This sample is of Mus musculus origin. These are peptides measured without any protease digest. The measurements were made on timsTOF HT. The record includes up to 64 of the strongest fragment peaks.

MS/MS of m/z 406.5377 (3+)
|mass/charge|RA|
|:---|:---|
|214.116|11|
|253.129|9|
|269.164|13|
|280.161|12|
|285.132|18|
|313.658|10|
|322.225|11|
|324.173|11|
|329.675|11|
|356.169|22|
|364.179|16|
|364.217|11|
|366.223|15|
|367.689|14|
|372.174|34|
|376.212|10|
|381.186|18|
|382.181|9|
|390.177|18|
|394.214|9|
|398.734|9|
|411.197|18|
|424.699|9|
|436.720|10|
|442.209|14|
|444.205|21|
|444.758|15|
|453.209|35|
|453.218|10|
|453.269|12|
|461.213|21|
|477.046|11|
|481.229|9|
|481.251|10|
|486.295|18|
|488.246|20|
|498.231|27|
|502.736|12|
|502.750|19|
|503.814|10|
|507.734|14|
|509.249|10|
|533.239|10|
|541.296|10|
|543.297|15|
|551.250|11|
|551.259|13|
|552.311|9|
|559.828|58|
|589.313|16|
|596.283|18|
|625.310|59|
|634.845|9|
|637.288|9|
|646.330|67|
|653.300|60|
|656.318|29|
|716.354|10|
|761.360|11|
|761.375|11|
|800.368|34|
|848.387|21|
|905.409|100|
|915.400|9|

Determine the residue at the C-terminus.
S (serine).

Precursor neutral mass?
The expression (m/z − 1.00728) × 3 evaluates to 1216.591 Da.

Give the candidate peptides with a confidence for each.
1. VNVGSDGKAHFS	0.99

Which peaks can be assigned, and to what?
214.116 [b2], 356.169 [AHF internal], 381.186 [y7++], 390.177 [y3], 424.699 [y8++], 444.205 [y9-H2O++], 453.209 [y9++], 461.213 [y4], 551.250 [y11-NH3++], 589.313 [y5], 646.330 [y6], 761.360 [y7], 848.387 [y8], 905.409 [y9]

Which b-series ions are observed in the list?
b2.

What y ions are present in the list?
y3, y4, y5, y6, y7, y8 and y9.

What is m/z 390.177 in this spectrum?
The ion at m/z 390.177 is y3, corresponding to the last 3 residues (HFS), charge 1+.